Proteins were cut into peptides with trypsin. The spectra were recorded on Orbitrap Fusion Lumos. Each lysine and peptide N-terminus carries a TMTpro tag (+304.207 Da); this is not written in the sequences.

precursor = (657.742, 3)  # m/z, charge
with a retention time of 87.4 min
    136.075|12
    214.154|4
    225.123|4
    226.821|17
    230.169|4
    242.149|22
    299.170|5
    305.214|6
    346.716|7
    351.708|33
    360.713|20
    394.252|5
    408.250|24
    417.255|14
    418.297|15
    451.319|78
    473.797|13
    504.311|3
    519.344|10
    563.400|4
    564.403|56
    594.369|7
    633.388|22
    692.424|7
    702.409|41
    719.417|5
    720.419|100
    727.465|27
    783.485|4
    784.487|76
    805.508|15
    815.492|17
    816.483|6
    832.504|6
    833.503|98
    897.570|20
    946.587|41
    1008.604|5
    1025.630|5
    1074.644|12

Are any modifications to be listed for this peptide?
None to report.

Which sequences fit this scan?
LTNSIIQLGYLK
Est. probability: 99%
Other possibilities: none in contention

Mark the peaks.
y1 (451.319), y2 (564.403), y3 (727.465), y4 (784.487), y5 (897.570), y6 (1025.630), b1 (418.297), b2 (519.344), b3 (633.388), b4 (720.419), b5 (833.503), b6 (946.587), b7 (1074.644), y6-NH3 (1008.604), b4-H2O (702.409), b5-H2O (815.492), b5-NH3 (816.483), a4 (692.424), a5 (805.508), IQ-CO internal (214.154), IQ internal (242.149), QLG internal (299.170), immonium Y (136.075), tag ion (305.214)

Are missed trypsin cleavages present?
Count: 0.

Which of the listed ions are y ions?
y1, y2, y3, y4, y5 and y6.